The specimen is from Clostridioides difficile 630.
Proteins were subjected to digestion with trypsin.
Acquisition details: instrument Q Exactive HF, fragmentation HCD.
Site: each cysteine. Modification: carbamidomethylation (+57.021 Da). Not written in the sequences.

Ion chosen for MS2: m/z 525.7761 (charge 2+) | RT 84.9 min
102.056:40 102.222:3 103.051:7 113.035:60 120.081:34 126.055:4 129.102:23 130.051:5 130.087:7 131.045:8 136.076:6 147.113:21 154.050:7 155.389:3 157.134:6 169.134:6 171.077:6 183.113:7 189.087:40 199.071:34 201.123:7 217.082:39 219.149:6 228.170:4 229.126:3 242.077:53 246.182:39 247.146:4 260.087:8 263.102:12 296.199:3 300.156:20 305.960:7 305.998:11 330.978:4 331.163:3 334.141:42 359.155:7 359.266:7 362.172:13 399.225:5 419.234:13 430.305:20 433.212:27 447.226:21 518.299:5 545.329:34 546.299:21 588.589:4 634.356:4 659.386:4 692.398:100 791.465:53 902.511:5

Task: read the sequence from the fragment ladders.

The precursor m/z of 525.7761 at charge 2+ translates to a neutral mass of 1049.538 Da.

From a start of water plus a proton (19.018), the y ions read from the C-terminal end:
y1 147.113: +128.095 = K
y2 246.182: +99.069 = V
y3 359.266: +113.084 = L/I
y4 430.305: +71.039 = A
y5 545.329: +115.024 = D
y6 692.398: +147.069 = F
y7 791.465: +99.067 = V
The whole peptide (MH+) lies 259.08 above the last y ion, matching maybe C(+57.02) + V, or M + Q; order not shown

b ladder, read from the N-terminal end, beginning with a proton (1.007):
b1 131.045: +130.038 = S with the terminal +43.01
b2 260.087: +129.042 = E
b3 359.155: +99.068 = V

The matched sequence, [Carbamyl]-SEVFDAIVK, has a theoretical mass of 1049.539 Da. These steps cannot tell L from I.

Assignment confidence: good
Fragment matches: 102.056 (imm E), 103.051 (a1), 120.081 (imm F), 129.102 (y1-18), 130.087 (y1-17), 131.045 (b1), 147.113 (y1), 219.149 (internal-VF-28), 228.170 (y2-18), 242.077 (b2-18), 246.182 (y2), 247.146 (internal-VF), 260.087 (b2), 263.102 (internal-FD), 300.156 (internal-DAI), 331.163 (a3), 334.141 (internal-FDA), 359.155 (b3), 359.266 (y3), 362.172 (internal-VFD), 399.225 (internal-DAIV), 430.305 (y4), 447.226 (internal-FDAI), 545.329 (y5), 692.398 (y6), 791.465 (y7)